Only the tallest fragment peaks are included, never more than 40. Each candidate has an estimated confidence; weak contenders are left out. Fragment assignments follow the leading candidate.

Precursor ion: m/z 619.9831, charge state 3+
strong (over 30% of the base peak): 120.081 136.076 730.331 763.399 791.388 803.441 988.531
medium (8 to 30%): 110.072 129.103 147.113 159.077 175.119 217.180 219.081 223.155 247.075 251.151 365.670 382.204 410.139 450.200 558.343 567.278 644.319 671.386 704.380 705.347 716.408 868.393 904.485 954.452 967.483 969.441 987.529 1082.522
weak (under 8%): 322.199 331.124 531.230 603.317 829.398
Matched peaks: 120.081 imm F, 129.103 y(1)-H2O+, 136.076 imm Y, 147.113 y(1)+, 531.230 b(5)+, 558.343 y(5)+, 644.319 b(6)+, 716.408 y(7)+, 763.399 a(7)+, 791.388 b(7)+, 803.441 y(8)+, 904.485 y(9)+, 954.452 b(8)+
First choice: DRGAMIFYTSGTTGRPK
Match probability: 0.99
Formula: C80H128N24O25S
Mass error: +3.8 ppm
Explained intensity: 52%
Protein: Malonate--CoA ligase ACSF3, mitochondrial (Acsf3, Q3URE1)
Protein positions: 194-210
Species: Mus musculus
Neutral mass: 1856.927 Da

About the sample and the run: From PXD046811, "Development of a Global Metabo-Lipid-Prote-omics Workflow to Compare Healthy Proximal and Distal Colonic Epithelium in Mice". Organism: Mus musculus. Experimental condition: genotype: wild type; health: healthy. Cleaved with trypsin. Fragmentation: HCD; instrument: Q Exactive HF-X.